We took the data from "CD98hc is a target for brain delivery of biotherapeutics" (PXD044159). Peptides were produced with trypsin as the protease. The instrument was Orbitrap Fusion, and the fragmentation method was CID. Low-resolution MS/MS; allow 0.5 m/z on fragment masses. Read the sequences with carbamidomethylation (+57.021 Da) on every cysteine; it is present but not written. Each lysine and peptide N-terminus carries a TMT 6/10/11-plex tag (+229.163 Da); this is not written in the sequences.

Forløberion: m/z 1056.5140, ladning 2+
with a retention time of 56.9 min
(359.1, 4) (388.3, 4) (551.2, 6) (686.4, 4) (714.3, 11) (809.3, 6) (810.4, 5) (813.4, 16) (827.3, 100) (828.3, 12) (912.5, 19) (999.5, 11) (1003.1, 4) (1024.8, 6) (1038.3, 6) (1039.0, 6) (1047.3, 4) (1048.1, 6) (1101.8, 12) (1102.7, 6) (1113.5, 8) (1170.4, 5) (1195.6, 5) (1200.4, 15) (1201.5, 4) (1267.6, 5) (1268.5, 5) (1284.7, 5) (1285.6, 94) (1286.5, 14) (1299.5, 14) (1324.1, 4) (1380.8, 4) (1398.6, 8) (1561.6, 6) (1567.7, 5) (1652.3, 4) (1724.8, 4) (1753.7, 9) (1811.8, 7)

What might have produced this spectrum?
ASYYVVSGNDPANGEPSR - 99%

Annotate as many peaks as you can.
y3 359.1
b2 388.3
b3 551.2
a4 686.4
b4 714.3
y8-H2O 809.3
b5 813.4
y8 827.3
y8 iso1 828.3
b6 912.5
b7 999.5
y10-H2O 1038.3
y11 1113.5
b9 1170.4
y12 1200.4
y12 iso1 1201.5
b10-H2O 1267.6
b10-NH3 1268.5
b10 1285.6
b10 iso1 1286.5
y13 1299.5
y14 1398.6
y15 1561.6
b13 1567.7
y16 1724.8
b15 1753.7
y17 1811.8

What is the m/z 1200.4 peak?
m/z 1200.4 corresponds to y12, i.e. the last 12 residues (SGNDPANGEPSR), charge 1+.

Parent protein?
Microtubule-associated protein 1A (MAP1A, P78559), residues 2717 to 2734.